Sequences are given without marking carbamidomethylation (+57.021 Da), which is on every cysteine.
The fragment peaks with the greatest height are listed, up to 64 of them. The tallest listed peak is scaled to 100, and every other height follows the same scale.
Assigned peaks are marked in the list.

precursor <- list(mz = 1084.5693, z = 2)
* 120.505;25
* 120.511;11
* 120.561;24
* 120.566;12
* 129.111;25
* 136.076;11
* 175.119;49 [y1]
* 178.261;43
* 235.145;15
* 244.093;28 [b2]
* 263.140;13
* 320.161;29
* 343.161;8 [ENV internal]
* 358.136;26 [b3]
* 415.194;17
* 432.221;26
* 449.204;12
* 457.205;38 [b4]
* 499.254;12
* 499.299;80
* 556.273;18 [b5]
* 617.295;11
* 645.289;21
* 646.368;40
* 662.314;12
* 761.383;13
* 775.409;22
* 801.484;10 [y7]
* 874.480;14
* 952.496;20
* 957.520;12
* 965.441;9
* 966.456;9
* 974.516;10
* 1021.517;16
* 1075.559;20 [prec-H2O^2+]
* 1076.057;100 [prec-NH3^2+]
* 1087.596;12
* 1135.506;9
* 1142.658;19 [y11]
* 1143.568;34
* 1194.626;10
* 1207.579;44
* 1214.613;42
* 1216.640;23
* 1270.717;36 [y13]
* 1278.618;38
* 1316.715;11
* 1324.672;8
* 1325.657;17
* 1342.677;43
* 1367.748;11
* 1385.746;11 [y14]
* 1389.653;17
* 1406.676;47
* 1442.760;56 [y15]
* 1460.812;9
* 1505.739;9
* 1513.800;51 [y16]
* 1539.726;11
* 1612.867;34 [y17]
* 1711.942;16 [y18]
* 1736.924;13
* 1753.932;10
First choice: NENVVVAGDGAGGNIALETVLR
Certainty: confident
Alternative assignments: none in contention
PTMs: none | Chemical formula: C91H154N28O33 | Matched intensity: 35% | Bonds covered: 11 of 21 | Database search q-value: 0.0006 | Protein: Esterase/lipase/thioesterase family protein (RHE_CH01714, Q2K9H7) | Taxon: Rhizobium etli | Stretches of unproven order: N1-E2, G10-A11, G12-I15, A16-L21

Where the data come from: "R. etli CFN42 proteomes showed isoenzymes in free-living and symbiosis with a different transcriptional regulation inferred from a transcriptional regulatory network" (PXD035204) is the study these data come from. Sampled organism(s): Rhizobium etli CFN 42. Digestion: trypsin. Recorded with HCD fragmentation (instrument: LTQ).